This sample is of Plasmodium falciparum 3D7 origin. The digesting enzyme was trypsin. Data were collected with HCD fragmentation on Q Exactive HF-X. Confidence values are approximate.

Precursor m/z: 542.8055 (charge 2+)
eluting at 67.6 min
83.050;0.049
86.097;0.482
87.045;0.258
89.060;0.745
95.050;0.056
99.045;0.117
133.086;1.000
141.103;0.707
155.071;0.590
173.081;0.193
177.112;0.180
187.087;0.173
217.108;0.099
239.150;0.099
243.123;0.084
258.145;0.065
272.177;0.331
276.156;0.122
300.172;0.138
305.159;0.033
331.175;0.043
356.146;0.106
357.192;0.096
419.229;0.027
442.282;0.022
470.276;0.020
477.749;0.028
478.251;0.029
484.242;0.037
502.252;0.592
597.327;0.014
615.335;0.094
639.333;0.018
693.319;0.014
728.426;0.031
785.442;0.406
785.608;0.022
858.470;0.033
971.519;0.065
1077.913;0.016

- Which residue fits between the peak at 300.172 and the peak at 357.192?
  The observed gap, 57.020, agrees with the residue mass of glycine (G), 57.021.

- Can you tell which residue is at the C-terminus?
  K (lysine).

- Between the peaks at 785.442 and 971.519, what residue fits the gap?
  The peaks are 186.077 apart, matching tryptophan (W) with residue mass 186.079.

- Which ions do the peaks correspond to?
  y2 +EK	276.156
y4 +PE	502.252
y5 +L	615.335
y6 +L	728.426
y7 +G	785.442
y8 +W	971.519
b2 +LW	300.172
b3 +G	357.192
b4 +L	470.276
y2-H2O	258.145
y4-H2O	484.242
y5-H2O	597.327
y8-NH3++	477.749
a2	272.177
a4	442.282
internal PEE	356.146
Imm-L/I	86.097
y8-NH3++ isotope	478.251

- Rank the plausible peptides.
  LWGLLPEEK
Match probability: 99%